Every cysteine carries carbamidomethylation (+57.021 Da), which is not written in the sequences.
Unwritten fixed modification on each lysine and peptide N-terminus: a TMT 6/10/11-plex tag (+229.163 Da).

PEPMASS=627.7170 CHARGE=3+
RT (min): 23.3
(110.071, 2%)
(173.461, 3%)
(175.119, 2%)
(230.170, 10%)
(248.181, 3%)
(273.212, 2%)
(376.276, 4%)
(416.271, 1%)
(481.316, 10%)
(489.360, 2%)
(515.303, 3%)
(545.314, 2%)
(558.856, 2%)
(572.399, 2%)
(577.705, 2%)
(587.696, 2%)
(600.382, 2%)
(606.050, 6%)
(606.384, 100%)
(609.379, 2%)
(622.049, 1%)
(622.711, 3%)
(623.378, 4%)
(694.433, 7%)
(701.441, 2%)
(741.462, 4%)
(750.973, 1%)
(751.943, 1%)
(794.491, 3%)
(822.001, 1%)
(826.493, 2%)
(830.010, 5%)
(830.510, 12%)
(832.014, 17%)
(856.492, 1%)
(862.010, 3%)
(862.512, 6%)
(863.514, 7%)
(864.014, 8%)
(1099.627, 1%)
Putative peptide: SVETLKEM[Oxidation]IK [probable, 90%]
Theoretical neutral mass: 1880.1261 Da
Precursor error: +1.6 ppm
Matched intensity: 52%
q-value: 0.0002
Source protein: Pyruvate kinase PKM (PKM, P14618)
Protein positions: 57-66
Taxon: Homo sapiens
Neutral mass: 1880.129 Da
Peak assignments:
230.17	tag ion
376.28	y1
416.27	b2
489.36	y2
545.31	b3
558.86	b6(2+)
572.40	y3-CH4SO
606.38	prec-CH4SO(3+)
623.38	b7(2+)
701.44	y4-CH4SO

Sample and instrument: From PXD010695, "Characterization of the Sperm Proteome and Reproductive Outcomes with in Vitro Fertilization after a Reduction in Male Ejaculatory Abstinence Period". Species of origin: Homo sapiens. Conditions of this sample: material: sperm from semen; clinical group: normal. Proteins were digested with trypsin. Precursors were fragmented using HCD; instrument: Orbitrap Fusion.